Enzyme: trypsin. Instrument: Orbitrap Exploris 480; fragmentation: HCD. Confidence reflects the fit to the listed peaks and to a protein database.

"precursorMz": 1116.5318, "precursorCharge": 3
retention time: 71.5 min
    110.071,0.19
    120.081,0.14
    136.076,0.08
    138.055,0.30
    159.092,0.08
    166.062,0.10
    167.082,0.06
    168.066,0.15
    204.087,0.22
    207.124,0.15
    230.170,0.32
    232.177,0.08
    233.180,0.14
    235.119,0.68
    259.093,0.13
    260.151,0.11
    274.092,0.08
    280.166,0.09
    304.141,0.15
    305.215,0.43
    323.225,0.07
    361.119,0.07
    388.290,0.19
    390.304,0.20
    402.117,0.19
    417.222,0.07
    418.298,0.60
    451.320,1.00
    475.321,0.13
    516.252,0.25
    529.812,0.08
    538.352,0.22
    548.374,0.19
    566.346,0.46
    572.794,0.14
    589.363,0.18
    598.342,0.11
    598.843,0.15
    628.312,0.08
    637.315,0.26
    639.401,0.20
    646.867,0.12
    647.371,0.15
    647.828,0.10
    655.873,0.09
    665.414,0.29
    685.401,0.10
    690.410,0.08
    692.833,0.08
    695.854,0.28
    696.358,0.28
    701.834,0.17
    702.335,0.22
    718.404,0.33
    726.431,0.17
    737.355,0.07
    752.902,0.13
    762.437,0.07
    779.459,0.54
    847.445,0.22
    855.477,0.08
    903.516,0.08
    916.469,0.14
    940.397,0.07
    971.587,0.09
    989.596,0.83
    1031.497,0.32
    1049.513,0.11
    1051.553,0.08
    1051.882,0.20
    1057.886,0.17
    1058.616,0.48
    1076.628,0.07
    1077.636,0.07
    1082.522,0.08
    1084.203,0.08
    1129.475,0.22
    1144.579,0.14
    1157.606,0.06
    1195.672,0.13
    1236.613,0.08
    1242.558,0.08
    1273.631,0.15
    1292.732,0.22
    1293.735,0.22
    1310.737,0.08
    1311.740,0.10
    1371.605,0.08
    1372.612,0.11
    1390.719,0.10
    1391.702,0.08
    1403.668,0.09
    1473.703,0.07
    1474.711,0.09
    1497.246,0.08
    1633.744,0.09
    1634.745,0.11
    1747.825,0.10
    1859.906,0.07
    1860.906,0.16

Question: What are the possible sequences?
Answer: (+304.21)-IGNEES(+79.97)DLEEAC(+57.02)ILPHS(+79.97)PINVDK(+304.21)
How sure: near certain
Other candidates: none

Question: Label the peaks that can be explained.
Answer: 110.071 (Imm-H), 207.124 (int. PH-CO), 235.119 (int. PH), 259.093 (int. EE), 305.215 (tag ion), 361.119 (int. EAC(+57.02)), 390.304 (a(1)+), 402.117 (int. PHS(+79.97)), 418.298 (b(1)+), 451.320 (y(1)+), 475.321 (b(2)+), 529.812 (y(7)-H3PO4++), 566.346 (y(2)+), 589.363 (b(3)+), 598.342 (y(8)-H3PO4++), 598.843 (y(8)-H3PO4++ M+1), 646.867 (y(9)-H3PO4++), 647.371 (y(9)-H3PO4++ M+1), 665.414 (y(3)+), 690.410 (a(4)+), 695.854 (y(9)++), 696.358 (y(9)++ M+1), 718.404 (b(4)+), 762.437 (y(4)-NH3+), 779.459 (y(4)+), 847.445 (b(5)+), 916.469 (b(6)-H3PO4+), 971.587 (y(6)-H2O+), 989.596 (y(6)+), 1031.497 (b(7)-H3PO4+), 1058.616 (y(7)-H3PO4+), 1129.475 (b(7)+), 1144.579 (b(8)-H3PO4+), 1195.672 (y(8)-H3PO4+), 1242.558 (b(8)+), 1273.631 (b(9)-H3PO4+), 1292.732 (y(9)-H3PO4+), 1293.735 (y(9)-H3PO4+ M+1), 1371.605 (b(9)+), 1372.612 (b(9)+ M+1), 1473.703 (b(11)-H3PO4+), 1474.711 (b(11)-H3PO4+ M+1), 1633.744 (b(12)-H3PO4+), 1634.745 (b(12)-H3PO4+ M+1), 1859.906 (b(14)-H3PO4+)

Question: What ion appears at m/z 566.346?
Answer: The peak at m/z 566.346 belongs to y(2)+, i.e. the last 2 residues (DK), charge 1+.